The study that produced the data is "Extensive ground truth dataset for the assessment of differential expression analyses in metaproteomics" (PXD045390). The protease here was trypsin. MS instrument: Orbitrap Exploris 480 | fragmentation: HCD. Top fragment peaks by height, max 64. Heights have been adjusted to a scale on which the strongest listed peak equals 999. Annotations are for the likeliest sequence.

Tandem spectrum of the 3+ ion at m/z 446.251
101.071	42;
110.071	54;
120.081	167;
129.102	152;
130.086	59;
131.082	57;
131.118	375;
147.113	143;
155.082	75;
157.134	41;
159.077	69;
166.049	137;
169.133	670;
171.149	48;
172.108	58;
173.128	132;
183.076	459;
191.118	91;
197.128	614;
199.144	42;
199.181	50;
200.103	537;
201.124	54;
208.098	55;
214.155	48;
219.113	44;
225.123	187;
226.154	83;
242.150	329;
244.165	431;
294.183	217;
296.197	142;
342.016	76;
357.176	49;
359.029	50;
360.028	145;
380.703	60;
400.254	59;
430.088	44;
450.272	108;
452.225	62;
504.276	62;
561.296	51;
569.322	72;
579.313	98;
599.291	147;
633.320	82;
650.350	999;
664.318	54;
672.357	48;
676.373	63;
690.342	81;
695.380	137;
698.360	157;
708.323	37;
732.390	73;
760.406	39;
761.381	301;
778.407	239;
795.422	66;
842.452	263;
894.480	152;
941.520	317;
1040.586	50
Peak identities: [(147.113, "y1"), (244.165, "y2"), (400.254, "y4"), (695.380, "y7"), (842.452, "y8"), (941.520, "y9"), (1040.586, "y10"), (569.322, "y11++"), (200.103, "b2"), (129.102, "y1-H2O"), (130.086, "y1-NH3"), (226.154, "y2-H2O"), (183.076, "b2-NH3"), (172.108, "a2"), (296.197, "int PVV"), (101.071, "Q immonium"), (110.071, "H immonium"), (120.081, "F immonium")]
Possible peptides:
* AQPVVFSAHGVPK (secure)
Chemical formula: C62H97N17O16; Backbone bonds with an ion: 8 of 12; Observed mass: 1335.731 Da